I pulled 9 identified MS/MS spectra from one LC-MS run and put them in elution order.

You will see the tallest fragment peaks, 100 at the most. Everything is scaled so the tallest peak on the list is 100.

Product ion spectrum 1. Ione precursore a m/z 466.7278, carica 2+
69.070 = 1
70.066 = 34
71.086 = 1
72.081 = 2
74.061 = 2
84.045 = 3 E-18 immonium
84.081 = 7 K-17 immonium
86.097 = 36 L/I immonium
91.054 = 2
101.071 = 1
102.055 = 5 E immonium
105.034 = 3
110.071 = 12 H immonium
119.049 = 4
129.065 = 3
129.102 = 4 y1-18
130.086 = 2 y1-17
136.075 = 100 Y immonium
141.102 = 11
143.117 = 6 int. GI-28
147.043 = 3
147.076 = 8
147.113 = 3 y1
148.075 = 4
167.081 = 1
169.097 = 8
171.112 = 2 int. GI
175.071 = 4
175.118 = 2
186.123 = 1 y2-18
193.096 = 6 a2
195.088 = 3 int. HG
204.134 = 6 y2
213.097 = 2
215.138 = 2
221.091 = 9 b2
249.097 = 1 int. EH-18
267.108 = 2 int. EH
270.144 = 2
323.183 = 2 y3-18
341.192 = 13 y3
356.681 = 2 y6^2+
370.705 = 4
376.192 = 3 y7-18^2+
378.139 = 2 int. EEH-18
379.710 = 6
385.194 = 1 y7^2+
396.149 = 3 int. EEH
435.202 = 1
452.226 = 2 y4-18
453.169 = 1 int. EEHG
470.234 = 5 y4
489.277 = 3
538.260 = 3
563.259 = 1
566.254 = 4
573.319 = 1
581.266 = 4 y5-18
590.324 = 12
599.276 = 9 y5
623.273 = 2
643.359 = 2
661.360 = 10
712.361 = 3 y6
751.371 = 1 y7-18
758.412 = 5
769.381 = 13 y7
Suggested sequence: YGIEEHGK
Estimated probability: 99%
Lower-ranked matches: none close
Share of listed intensity explained: 63%
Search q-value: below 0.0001
Organism: Homo sapiens
Another precursor seems to contribute: SSPATADKR, 2+, precursor 466.74. Ions: b2 (175.071), y1 (175.118), y4 (489.277), y5 (590.324), y6 (661.360), y7 (758.412)

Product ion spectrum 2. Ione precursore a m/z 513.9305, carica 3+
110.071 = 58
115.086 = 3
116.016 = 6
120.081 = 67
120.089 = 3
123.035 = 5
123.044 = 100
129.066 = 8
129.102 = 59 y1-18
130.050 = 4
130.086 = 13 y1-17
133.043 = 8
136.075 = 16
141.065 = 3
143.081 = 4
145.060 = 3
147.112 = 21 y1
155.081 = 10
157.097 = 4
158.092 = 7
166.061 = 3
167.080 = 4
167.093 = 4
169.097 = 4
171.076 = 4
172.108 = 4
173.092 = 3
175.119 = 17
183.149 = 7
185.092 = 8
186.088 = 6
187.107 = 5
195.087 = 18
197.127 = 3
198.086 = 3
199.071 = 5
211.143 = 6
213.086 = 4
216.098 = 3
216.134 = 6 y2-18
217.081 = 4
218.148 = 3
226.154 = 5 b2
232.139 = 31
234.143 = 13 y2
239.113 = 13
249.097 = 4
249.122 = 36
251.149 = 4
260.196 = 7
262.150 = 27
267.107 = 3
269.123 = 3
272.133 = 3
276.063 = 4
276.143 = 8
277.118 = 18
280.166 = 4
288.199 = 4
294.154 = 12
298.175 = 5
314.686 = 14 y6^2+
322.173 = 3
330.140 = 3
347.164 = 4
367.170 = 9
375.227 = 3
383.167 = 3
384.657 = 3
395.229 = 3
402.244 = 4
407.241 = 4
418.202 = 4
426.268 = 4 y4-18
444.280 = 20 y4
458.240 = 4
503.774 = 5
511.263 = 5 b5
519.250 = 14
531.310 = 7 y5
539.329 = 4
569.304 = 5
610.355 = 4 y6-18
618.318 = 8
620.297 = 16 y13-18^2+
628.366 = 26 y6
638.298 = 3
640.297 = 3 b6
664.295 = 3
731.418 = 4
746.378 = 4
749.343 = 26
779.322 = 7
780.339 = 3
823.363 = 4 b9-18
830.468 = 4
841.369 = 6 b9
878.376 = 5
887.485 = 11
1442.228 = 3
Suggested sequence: KPGNNEGSGAPSPLSK
Estimated probability: 99%
Lower-ranked matches: none close
Share of listed intensity explained: 23%
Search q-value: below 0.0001
Organism: Homo sapiens
Another precursor seems to contribute: FEETTADGR, 2+, precursor 513.23. Ions: y1 (175.119), y2 (232.139), b2 (277.118), y3 (347.164), y4 (418.202), y5 (519.250), y7 (749.343), y8 (878.376)

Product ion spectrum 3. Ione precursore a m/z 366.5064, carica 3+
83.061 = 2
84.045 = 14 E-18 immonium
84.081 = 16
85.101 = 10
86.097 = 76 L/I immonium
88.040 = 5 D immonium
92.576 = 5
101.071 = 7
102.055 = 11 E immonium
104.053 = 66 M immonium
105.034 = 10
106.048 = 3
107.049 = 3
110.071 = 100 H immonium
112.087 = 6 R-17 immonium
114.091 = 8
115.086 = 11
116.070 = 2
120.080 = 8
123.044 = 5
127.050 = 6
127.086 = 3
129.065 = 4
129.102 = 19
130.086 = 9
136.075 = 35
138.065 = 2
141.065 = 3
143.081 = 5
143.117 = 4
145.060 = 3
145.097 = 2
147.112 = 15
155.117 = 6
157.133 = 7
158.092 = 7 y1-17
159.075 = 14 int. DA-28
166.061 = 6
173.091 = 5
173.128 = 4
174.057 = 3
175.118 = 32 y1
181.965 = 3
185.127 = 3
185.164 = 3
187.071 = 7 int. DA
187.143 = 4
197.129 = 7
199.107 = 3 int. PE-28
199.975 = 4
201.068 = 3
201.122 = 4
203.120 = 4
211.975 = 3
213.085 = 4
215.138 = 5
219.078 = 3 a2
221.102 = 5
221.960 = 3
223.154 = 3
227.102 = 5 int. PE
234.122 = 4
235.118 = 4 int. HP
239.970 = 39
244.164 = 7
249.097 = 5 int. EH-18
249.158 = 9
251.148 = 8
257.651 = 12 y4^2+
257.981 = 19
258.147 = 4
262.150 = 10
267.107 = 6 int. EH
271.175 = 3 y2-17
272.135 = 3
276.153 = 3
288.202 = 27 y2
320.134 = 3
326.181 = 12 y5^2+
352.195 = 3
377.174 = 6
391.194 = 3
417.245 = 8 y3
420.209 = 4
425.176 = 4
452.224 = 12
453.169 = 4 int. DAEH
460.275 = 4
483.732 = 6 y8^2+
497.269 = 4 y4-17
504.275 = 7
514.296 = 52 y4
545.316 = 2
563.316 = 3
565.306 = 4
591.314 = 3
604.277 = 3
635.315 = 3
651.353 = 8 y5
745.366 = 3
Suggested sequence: MDAEHPELR
Estimated probability: 99%
Lower-ranked matches: none close
Share of listed intensity explained: 52%
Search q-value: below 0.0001
Organism: Homo sapiens

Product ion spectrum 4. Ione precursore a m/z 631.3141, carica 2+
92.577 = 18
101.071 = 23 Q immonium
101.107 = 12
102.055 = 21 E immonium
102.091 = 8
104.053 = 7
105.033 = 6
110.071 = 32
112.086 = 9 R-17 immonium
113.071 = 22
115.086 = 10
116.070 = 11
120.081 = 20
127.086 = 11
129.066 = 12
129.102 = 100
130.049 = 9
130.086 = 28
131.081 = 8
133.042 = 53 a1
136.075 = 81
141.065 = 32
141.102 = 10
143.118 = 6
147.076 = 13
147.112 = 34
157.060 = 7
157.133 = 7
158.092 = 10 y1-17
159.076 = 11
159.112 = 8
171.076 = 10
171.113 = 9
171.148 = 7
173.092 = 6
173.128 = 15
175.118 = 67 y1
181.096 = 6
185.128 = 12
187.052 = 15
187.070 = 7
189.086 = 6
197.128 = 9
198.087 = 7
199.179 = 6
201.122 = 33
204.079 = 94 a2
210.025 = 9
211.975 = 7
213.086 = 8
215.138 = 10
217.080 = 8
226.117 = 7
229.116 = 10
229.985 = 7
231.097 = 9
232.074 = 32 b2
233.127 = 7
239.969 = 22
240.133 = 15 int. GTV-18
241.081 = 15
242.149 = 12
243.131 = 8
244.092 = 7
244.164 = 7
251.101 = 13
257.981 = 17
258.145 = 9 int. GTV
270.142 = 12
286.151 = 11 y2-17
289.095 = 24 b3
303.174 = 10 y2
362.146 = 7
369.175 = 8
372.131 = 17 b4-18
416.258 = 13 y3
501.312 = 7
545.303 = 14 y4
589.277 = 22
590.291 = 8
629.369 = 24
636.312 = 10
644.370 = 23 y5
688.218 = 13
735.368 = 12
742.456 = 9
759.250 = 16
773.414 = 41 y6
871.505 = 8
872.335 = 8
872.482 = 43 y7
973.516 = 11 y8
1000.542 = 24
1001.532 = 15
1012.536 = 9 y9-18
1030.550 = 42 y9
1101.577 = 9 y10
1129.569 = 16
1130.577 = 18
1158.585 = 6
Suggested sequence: C[Carbamidomethyl]AGTVEVEIQR
Estimated probability: 99%
Lower-ranked matches: none close
Share of listed intensity explained: 36%
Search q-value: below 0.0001
Organism: Homo sapiens

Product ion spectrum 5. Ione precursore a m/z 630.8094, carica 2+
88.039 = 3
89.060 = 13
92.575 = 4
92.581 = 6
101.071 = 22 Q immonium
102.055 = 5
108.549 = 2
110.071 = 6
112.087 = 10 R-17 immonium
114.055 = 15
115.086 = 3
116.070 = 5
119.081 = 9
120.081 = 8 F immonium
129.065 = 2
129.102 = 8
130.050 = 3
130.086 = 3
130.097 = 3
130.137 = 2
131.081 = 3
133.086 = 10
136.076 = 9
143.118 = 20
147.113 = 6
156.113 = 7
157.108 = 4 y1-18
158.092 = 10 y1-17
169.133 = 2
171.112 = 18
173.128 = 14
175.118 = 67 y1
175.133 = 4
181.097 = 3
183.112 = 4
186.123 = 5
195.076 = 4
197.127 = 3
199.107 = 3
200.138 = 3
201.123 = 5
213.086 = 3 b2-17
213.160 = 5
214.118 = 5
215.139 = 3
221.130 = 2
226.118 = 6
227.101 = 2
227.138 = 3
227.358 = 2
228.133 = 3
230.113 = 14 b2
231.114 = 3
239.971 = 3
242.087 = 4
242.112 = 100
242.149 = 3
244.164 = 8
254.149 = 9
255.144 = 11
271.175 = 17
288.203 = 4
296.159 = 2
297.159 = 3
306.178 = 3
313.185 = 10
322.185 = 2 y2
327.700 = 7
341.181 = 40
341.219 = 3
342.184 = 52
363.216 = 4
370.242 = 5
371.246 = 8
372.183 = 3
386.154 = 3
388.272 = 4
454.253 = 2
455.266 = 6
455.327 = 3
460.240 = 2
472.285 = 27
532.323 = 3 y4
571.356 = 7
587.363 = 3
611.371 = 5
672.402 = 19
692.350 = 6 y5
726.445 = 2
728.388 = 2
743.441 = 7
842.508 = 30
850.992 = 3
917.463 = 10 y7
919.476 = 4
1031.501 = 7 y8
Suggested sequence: TQNPQC[Carbamidomethyl]PIFR
Estimated probability: 98%
Lower-ranked matches: none close
Share of listed intensity explained: 20%
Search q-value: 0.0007
Organism: Homo sapiens

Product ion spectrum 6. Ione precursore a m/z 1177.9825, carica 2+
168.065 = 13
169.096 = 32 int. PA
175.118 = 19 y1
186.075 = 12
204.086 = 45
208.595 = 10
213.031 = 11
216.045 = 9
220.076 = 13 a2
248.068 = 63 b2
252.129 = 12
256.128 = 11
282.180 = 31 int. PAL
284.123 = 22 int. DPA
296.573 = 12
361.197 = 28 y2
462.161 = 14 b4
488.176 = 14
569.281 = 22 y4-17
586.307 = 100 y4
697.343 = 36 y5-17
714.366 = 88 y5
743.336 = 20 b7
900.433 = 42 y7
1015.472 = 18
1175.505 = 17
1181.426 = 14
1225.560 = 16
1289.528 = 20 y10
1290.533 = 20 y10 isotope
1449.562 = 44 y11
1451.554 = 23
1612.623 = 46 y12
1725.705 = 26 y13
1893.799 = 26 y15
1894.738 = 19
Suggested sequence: SC[Carbamidomethyl]VDPALYC[Carbamidomethyl]NC[Carbamidomethyl]DADQPQWR
Estimated probability: 99%
Lower-ranked matches: none close
Share of listed intensity explained: 74%
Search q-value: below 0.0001
Organism: Homo sapiens

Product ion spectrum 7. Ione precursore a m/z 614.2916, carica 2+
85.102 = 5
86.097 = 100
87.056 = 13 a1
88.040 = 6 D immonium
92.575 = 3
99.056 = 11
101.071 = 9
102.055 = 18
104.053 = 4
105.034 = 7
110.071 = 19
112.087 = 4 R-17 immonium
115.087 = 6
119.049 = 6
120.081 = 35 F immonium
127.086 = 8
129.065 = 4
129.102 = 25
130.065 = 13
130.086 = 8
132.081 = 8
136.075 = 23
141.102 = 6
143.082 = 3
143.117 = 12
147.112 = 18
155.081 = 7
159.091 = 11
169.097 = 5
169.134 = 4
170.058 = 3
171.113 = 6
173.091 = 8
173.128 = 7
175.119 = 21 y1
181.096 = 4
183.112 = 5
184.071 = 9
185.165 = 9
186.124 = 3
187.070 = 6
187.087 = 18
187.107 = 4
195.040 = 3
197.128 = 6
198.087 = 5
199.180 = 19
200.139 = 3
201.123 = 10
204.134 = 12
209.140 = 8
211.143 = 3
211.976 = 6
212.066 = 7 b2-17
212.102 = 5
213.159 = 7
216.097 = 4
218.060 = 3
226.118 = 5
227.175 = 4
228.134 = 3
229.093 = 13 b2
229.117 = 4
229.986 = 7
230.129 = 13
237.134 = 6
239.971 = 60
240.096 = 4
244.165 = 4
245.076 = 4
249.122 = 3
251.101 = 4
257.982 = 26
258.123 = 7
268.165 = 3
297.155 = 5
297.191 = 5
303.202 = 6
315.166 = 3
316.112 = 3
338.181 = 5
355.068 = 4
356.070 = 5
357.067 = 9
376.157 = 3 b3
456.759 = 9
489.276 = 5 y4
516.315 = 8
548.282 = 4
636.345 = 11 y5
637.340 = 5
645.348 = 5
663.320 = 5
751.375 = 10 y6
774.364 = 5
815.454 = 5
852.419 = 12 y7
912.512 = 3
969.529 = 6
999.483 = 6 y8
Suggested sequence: NNFTDFTNVR
Estimated probability: 90%
Lower-ranked matches: none close
Share of listed intensity explained: 16%
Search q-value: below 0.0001
Organism: Homo sapiens
Another precursor seems to contribute: AWGPGLEGGVVGK, 2+, precursor 613.83. Ions: y1 (147.112), y2 (204.134), b2 (258.123), y3 (303.202), y6 (516.315), y10 (912.512), y11 (969.529)

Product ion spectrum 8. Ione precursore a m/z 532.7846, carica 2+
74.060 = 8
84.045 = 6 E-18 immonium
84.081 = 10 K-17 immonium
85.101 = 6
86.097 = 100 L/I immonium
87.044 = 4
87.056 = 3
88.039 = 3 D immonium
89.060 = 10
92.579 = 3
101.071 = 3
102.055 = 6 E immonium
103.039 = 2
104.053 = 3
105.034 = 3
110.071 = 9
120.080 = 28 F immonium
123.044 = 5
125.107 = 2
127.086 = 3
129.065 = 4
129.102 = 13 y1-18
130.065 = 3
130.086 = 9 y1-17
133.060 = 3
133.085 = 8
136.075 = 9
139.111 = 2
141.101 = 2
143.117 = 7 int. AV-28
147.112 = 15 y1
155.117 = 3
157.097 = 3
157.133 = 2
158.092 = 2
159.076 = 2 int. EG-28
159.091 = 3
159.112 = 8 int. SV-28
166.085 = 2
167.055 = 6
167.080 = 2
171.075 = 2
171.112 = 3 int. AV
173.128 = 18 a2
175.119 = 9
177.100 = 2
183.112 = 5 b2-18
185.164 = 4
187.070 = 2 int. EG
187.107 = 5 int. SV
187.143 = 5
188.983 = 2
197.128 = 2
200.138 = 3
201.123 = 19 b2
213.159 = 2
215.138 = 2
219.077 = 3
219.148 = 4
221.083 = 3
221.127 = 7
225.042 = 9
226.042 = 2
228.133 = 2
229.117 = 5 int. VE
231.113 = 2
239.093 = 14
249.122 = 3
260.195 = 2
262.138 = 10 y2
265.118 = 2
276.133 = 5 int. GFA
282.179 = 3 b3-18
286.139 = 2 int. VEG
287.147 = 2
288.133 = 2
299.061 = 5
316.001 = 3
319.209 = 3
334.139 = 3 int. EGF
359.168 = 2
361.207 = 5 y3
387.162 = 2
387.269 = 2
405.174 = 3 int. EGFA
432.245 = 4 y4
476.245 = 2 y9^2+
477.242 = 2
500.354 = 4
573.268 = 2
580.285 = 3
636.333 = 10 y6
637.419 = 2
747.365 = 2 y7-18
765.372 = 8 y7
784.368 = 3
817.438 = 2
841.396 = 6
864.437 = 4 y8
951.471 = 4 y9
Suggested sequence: LSVEGFAVDK
Estimated probability: 99%
Lower-ranked matches: none close
Share of listed intensity explained: 58%
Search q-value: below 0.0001
Organism: Homo sapiens

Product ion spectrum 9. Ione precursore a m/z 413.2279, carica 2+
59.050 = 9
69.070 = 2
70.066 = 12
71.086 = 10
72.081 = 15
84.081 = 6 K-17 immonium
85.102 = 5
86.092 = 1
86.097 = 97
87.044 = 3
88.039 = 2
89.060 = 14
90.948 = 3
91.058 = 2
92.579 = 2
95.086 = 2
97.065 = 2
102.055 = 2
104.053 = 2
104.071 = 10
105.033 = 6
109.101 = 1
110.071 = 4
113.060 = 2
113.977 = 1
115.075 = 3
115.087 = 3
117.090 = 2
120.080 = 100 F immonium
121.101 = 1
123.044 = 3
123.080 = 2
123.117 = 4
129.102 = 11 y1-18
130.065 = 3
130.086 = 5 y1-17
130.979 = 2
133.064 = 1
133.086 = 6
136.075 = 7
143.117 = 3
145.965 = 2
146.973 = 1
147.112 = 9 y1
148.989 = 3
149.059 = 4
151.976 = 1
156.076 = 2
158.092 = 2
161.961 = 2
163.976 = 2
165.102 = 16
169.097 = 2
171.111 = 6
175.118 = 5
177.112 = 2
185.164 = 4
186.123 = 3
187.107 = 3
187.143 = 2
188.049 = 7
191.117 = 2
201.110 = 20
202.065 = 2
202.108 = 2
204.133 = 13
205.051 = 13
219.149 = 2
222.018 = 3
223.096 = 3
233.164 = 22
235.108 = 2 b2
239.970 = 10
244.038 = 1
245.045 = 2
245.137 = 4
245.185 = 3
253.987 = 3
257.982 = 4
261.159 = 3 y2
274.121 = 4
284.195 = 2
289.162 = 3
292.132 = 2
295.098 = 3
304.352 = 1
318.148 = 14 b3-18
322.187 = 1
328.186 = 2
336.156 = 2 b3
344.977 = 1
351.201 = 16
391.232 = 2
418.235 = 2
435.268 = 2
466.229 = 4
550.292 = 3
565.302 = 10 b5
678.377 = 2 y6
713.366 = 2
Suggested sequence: FSTKTNK
Estimated probability: 95%
Lower-ranked matches: none close
Share of listed intensity explained: 25%
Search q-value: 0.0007
Organism: Homo sapiens

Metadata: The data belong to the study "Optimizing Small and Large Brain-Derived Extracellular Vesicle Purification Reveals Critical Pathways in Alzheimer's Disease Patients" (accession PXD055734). The specimen is from Homo sapiens. Recorded for this sample: material: brain-derived extracellular vesicles (prefrontal cortex, post-mortem); clinical group: Alzheimer's disease; extract: enriched-large extracellular vesicles; brain dissociation enzyme: collagenase. Cleaved with trypsin. Acquisition: HCD on Q Exactive.